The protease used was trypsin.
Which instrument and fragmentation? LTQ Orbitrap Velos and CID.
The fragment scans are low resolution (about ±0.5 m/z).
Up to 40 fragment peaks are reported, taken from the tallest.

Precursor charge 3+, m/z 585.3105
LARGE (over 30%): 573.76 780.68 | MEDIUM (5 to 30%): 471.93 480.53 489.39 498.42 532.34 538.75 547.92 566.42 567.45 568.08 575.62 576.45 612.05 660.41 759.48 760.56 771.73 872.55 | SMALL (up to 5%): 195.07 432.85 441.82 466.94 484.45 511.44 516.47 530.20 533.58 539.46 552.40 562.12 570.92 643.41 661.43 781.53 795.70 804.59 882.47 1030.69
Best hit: GHGDKTQGTLVQGQTVK
Confidence: almost certain, 99%
Mods: none
Elemental formula: C73H124N24O26
Mass error: -1.2 ppm
Precursor neutral mass: 1752.910 Da
Peak annotations: y5 532.34, y6 660.41, y7 759.48, y8 872.55, y10 1030.69, y15²⁺ 780.68, b2 195.07, b9 882.47, b9²⁺ 441.82, b10²⁺ 498.42, b11²⁺ 547.92, b12²⁺ 612.05, b16²⁺ 804.59, y6-NH3 643.41, y11-H2O²⁺ 570.92, y15-H2O²⁺ 771.73, b9-H2O²⁺ 432.85, b10-H2O²⁺ 489.39, b11-H2O²⁺ 538.75, y6 iso1 661.43, y7 iso1 760.56